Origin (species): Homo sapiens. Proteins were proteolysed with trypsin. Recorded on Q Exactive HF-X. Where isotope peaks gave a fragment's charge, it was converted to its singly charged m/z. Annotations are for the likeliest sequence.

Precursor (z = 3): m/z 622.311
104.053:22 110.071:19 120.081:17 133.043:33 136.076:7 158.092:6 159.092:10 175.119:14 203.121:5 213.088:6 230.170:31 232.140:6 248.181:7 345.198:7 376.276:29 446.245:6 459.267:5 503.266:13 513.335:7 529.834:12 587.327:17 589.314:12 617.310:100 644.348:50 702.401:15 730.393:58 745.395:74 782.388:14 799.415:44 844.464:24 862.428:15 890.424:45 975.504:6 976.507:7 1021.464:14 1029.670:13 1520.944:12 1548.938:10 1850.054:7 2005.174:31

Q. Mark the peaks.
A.
104.05: M immonium
133.04: C(cam) immonium
158.09: y1-NH3
175.12: y1
230.17: whole tag
232.14: y2
345.20: b1
446.25: b2
459.27: y4
503.27: b3
587.33: y6
589.31: a4
617.31: b4
644.35: y7
702.40: a5
730.39: b5
745.40: y8
844.46: y9
862.43: a6
890.42: b6
975.50: y10
1021.46: b7

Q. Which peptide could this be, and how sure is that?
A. (+229.16)-DTGNLC(+57.02)MVTGGANLGR
Certainty: 99%

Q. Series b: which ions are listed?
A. b1, b2, b3, b4, b5, b6 and b7.

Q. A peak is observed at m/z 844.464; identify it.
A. The peak at m/z 844.464 comes from y9, that is, the last 9 residues (VTGGANLGR), charge 1+.